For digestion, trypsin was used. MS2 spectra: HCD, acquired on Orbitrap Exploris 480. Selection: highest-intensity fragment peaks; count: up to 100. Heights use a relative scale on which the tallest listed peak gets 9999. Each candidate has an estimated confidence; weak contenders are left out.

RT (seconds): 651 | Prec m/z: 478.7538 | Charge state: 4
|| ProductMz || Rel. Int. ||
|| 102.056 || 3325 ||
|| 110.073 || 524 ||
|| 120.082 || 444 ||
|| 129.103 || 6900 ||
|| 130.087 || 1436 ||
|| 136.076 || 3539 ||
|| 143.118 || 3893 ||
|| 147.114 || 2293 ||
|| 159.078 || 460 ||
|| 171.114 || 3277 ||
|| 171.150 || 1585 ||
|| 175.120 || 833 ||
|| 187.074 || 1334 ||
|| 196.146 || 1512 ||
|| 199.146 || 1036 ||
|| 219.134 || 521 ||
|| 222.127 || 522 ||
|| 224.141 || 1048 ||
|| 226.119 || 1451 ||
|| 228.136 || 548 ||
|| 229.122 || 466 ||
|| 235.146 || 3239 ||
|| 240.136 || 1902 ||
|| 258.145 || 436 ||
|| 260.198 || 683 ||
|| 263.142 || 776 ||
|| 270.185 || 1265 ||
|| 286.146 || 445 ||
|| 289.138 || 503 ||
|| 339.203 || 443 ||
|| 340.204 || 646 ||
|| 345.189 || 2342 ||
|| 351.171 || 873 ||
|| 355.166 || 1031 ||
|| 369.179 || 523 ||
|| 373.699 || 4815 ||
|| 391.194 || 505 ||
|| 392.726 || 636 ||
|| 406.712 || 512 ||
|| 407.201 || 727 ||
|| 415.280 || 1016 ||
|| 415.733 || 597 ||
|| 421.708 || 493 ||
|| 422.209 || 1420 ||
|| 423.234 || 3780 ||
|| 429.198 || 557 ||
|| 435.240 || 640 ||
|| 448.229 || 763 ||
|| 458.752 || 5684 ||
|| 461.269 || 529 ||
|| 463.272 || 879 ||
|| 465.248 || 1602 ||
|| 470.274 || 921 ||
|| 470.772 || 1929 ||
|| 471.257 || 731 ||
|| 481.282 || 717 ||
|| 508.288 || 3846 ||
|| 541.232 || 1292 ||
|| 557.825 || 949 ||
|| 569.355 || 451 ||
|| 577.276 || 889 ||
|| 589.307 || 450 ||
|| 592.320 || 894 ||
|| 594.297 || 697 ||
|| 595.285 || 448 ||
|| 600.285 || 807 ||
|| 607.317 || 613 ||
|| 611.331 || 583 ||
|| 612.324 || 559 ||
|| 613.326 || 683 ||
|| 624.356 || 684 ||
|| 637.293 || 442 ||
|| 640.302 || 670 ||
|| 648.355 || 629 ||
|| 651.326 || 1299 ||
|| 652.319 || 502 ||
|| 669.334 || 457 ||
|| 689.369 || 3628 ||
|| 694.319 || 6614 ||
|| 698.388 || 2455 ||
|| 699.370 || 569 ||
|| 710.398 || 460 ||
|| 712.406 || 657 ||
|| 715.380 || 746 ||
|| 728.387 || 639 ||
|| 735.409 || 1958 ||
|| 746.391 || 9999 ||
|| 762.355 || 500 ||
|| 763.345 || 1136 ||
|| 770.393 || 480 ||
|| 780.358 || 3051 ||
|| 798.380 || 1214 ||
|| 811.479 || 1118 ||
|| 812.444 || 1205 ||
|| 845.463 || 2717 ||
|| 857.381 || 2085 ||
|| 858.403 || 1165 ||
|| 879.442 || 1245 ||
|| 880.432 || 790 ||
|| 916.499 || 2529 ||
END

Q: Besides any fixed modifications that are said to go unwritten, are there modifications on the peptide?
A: No modification to report.

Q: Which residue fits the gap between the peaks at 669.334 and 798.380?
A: The gap amounts to 129.046; the matching residue is glutamate (E) at residue mass 129.043.

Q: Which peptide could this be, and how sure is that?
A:
1. EKPQEGEVVAVGPGKMEK - 99%

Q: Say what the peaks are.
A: 102.056 = a1 | 129.103 = y1-H2O | 130.087 = y1-NH3 | 143.118 = internal VA-CO | 147.114 = y1 | 159.078 = internal EG-CO | 171.114 = internal VA | 171.150 = internal VV-CO | 187.074 = internal EG | 199.146 = internal VV | 226.119 = internal PQ | 228.136 = internal AVG | 229.122 = internal EV | 240.136 = b2-H2O | 258.145 = b2 | 270.185 = internal VVA | 345.189 = y6++ | 355.166 = internal PQE | 373.699 = y7++ | 407.201 = y3 | 423.234 = y8++ | 458.752 = y9++ | 465.248 = b4-H2O | 508.288 = y10++ | 541.232 = internal PQEGE | 557.825 = y11++ | 589.307 = b17+++ | 592.320 = y5 | 594.297 = b5-H2O | 595.285 = b5-NH3 | 612.324 = b12++ | 640.302 = internal PQEGEV | 669.334 = b6 | 689.369 = y6 | 715.380 = y14++ | 728.387 = y7-H2O | 746.391 = y7 | 770.393 = y15-H2O++ | 780.358 = b7-H2O | 798.380 = b7 | 845.463 = y8 | 916.499 = y9

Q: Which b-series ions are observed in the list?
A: b2, b6, b7, b12 and b17.

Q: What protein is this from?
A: Co-chaperonin GroES (groES, A0A8S0XB40), residues 33 to 50.

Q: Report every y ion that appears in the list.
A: y1, y3, y5, y6, y7, y8, y9, y10, y11 and y14.